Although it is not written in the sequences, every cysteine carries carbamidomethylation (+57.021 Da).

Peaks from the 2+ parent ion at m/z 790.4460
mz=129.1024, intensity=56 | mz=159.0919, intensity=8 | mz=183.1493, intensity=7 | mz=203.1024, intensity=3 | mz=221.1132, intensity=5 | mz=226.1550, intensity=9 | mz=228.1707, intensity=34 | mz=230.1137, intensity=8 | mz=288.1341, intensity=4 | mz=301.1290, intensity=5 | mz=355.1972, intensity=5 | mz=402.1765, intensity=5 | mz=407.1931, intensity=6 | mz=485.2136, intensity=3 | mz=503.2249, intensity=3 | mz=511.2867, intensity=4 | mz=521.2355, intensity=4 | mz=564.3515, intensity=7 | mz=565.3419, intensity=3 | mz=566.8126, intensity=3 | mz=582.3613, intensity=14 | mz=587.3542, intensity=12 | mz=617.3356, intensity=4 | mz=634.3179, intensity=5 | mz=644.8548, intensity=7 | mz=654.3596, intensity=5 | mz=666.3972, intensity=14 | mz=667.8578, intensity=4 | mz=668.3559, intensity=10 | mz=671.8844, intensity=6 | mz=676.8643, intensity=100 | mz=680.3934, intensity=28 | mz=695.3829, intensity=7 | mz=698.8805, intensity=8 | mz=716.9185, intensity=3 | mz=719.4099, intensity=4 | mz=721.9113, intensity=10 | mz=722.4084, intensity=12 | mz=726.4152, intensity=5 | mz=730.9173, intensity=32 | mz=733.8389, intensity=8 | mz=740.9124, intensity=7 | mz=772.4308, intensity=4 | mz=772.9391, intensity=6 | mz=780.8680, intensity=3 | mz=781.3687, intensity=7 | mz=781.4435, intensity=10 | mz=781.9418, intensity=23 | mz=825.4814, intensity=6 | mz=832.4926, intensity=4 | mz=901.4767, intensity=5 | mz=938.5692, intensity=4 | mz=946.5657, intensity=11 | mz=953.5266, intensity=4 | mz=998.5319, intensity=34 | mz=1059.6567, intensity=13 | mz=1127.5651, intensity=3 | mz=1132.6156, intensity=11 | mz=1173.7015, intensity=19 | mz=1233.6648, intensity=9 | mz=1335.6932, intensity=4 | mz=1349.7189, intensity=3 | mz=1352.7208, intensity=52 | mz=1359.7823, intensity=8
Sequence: VKPKEPPGLLNWTT
Probability: 99%
Calculated monoisotopic mass: 1578.8770 Da
Precursor mass error: +0.3 ppm
Bonds covered: 10 of 13
Interpreted peaks: 159.0919 = W immonium | 203.1024 = y2-H2O | 221.1132 = y2 | 226.1550 = internal KP | 228.1707 = b2 | 288.1341 = internal WT | 301.1290 = internal NW | 355.1972 = internal PKE | 402.1765 = internal NWT | 407.1931 = y3 | 503.2249 = y4-H2O | 521.2355 = y4 | 564.3515 = b5-H2O | 582.3613 = b5 | 587.3542 = b11²⁺ | 634.3179 = y5 | 667.8578 = y12-H2O²⁺ | 668.3559 = y12-NH3²⁺ | 671.8844 = b12-NH3²⁺ | 676.8643 = y12²⁺ | 680.3934 = b12²⁺ | 721.9113 = b13-H2O²⁺ | 722.4084 = b13-NH3²⁺ | 730.9173 = b13²⁺ | 740.9124 = y13²⁺ | 781.4435 = precursor-H2O²⁺ | 901.4767 = y8 | 946.5657 = b9 | 998.5319 = y9 | 1059.6567 = b10 | 1127.5651 = y10 | 1173.7015 = b11 | 1335.6932 = y12-NH3 | 1352.7208 = y12 | 1359.7823 = b12

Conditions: Conditions of this sample: run type: standard. Peptide fragmentation: HCD. The peptides are synthetic standards.